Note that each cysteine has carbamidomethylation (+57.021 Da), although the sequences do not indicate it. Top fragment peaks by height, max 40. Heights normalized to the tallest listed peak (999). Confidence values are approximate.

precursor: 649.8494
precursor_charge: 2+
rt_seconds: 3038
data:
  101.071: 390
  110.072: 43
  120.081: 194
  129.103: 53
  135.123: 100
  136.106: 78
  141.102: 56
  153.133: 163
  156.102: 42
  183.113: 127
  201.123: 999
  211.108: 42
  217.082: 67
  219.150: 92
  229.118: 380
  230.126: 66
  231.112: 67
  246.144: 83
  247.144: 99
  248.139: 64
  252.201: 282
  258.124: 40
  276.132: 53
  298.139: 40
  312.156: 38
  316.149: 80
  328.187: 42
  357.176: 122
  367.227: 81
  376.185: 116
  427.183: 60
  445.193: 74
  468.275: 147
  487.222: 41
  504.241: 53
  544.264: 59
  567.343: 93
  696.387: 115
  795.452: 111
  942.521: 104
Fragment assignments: 101.071 (Imm-Q), 120.081 (Imm-F), 135.123 (y1-H2O), 136.106 (y1-NH3), 153.133 (y1), 201.123 (a2), 211.108 (b2-H2O), 217.082 (int. TD), 219.150 (int. FV-CO), 229.118 (b2), 247.144 (int. FV), 248.139 (int. QF-CO), 252.201 (y2), 276.132 (int. QF), 298.139 (int. VTD-H2O), 316.149 (int. VTD), 328.187 (int. VEV), 357.176 (b3), 367.227 (y3), 376.185 (int. FVE), 445.193 (int. EVTD), 468.275 (y4), 487.222 (b4-NH3), 504.241 (b4), 567.343 (y5), 696.387 (y6), 795.452 (y7), 942.521 (y8)
Putative peptide: DLQFVEVTDVK[+6.0201]
Estimated probability: 0.99
Alternatives: n/a
Modifications: a heavy SILAC label on K11 | Molecular formula: C52[13C]6H93N13O20 | Precursor mass error: -1.4 ppm | Species: Homo sapiens | Neutral mass: 1297.684 Da | Residues the ladder does not order: D1-L2

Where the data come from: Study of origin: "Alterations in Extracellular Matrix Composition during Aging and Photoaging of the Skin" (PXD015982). Derived from Homo sapiens. Recorded for this sample: material: skin, inner arm (sun-protected); extract: cellular fraction (NaCl/CHAPS). Digestion was done with trypsin. Spectrometer: LTQ Orbitrap Velos.